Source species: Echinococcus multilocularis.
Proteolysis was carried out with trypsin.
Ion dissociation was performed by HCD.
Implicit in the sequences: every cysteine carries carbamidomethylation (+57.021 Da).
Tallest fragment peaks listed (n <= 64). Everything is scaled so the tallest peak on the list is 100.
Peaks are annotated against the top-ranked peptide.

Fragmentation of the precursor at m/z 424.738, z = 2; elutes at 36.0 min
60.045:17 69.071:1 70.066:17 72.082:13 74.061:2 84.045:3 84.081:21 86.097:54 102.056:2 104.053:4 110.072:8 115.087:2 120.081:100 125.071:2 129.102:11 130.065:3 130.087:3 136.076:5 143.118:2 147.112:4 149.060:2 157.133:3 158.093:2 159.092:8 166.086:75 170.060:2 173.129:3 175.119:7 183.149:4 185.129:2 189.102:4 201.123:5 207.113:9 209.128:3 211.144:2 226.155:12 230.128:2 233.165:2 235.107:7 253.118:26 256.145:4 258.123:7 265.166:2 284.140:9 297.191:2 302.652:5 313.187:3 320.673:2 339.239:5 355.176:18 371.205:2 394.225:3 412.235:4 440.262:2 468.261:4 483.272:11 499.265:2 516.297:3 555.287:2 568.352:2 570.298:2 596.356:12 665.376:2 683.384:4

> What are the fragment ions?
166.086: y(1) +F | 253.118: y(2) +S | 226.155: b(2) +KP | 412.235: b(3) +W | 483.272: b(4) +A | 596.356: b(5) +L | 683.384: b(6) +S | 235.107: y(2)-H2O | 209.128: b(2)-NH3 | 394.225: b(3)-H2O | 665.376: b(6)-H2O | 157.133: int(AL-CO) | 173.129: int(LS-CO) | 185.129: int(AL) | 201.123: int(LS) | 230.128: int(WA-CO) | 256.145: int(PW-CO) | 258.123: int(WA) | 284.140: int(PW) | 355.176: int(PWA) | 371.205: int(WAL) | 468.261: int(PWAL) | 60.045: S immonium | 70.066: P immonium | 84.081: K-NH3 immonium | 86.097: L/I immonium | 120.081: F immonium | 159.092: W immonium

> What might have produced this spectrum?
* KPWALSF - fairly high

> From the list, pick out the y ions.
y1 and y2.